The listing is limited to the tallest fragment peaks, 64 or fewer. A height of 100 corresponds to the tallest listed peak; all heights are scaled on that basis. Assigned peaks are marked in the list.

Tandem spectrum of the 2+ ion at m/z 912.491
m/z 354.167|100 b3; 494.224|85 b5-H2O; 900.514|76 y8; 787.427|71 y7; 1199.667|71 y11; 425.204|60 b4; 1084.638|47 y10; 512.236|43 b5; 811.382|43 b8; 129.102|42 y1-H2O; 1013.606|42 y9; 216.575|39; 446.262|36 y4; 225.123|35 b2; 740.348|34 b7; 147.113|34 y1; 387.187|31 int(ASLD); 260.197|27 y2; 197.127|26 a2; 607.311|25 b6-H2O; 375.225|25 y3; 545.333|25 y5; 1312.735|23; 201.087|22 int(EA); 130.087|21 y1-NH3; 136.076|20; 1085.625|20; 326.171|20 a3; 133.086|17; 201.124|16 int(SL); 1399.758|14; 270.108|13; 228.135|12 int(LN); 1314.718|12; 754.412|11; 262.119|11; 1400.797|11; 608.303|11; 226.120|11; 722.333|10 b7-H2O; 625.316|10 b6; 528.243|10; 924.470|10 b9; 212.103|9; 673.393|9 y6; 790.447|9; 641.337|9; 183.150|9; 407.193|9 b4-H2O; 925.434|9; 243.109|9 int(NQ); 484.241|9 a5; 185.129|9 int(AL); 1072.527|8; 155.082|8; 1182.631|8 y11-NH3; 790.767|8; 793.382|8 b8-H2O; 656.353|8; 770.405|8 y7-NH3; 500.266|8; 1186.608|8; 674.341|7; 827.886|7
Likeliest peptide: (pyro)-QLEASLDALLNQVADLK (very strong, 99%)
PTMs: cyclisation to pyroglutamate on the N-terminus; Calculated mass: 1822.9676 Da; Share of listed intensity explained: 78%; Bond coverage: 15 of 16; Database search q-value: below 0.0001; Protein: Mediator of RNA polymerase II transcription subunit 8 (Med8, Q9D7W5); Protein's organism: Mus musculus; Measured neutral mass: 1822.967 Da; Order not fixed by the main ion series: Q1-L2

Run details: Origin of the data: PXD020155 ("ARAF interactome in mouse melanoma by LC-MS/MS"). Species of origin: Mus musculus. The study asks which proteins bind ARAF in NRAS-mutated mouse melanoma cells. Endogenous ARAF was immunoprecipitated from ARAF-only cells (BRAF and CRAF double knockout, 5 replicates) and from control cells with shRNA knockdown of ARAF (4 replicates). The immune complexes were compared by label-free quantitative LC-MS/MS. Sample conditions: strain: NRAS-mutated mouse melanoma cells; material: cultured melanoma cells; medium: HAM F-12 with 10% fetal bovine serum; extract: anti-ARAF immunoprecipitation, on-bead tryptic digest. The peptides come from proteins digested with trypsin. Instrument = Q Exactive HF-X; fragmentation = HCD.